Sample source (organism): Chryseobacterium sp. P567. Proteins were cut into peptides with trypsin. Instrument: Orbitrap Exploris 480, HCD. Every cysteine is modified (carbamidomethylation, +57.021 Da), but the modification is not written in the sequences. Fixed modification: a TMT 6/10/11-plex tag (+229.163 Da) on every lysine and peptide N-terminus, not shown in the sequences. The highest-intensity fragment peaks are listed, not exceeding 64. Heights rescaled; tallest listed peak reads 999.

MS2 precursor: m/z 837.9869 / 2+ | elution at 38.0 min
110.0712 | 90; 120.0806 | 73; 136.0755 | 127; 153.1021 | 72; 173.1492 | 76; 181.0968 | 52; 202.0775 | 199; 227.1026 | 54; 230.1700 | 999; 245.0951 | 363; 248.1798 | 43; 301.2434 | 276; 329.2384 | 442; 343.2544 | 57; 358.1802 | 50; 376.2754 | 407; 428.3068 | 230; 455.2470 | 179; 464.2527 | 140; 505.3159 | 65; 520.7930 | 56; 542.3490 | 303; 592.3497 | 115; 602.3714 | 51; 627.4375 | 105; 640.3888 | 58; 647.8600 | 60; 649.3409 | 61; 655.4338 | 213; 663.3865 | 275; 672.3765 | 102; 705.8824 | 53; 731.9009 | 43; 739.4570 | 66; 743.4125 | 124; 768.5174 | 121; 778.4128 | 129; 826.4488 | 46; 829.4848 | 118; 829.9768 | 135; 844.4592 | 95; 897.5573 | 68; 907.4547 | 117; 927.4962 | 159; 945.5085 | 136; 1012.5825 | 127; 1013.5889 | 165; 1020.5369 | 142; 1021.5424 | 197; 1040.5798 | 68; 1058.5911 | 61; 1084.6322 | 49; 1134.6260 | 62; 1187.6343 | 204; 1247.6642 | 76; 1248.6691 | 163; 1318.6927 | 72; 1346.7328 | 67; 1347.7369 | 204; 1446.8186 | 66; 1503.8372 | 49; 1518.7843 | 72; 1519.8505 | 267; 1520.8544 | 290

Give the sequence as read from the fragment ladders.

Since the precursor at m/z 837.9869 has charge 2+, its neutral mass is 1673.959 Da.

For the y series, read from the C-terminus and start from water plus a proton (19.018):
y1 376.2754: +357.2576 = K(+229.16)
y2 505.3159: +129.0405 = E
y3 592.3497: +87.0338 = S
y4 663.3865: +71.0368 = A
y5 778.4128: +115.0263 = D
y6 907.4547: +129.0419 = E
y7 1020.5369: +113.0822 = L/I
y9 1247.6642: +227.1273 = perhaps A + R, or L/I + N, or Q + V (order unknown)
y10 1346.7328: +99.0686 = V
Delta mass, final y ion to intact peptide (MH+): 328.23 = V with the terminal +229.16

b ions: N-terminus first, starting mass one proton (1.007):
b1 329.2384: +328.2311 = V with the terminal +229.16
b2 428.3068: +99.0684 = V
b3 542.3490: +114.0422 = N
b4 655.4338: +113.0848 = L/I
b5 768.5174: +113.0836 = L/I
b6 897.5573: +129.0399 = E
b7 1012.5825: +115.0252 = D

It matches VVNILEDASEK, which is 1673.961 Da by calculation. Telling L from I takes more than these masses.

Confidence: 99%
Fragment assignments: tag ion 230.1700; b1 329.2384; y1 376.2754; b3 542.3490; a1 301.2434; y4 663.3865; b2 428.3068; b4 655.4338; y7 1020.5369; y5 778.4128; b7 1012.5825; b5 768.5174; y6 907.4547; y3 592.3497; a4 627.4375; y9 1247.6642; b6 897.5573; y10 1346.7328; y2 505.3159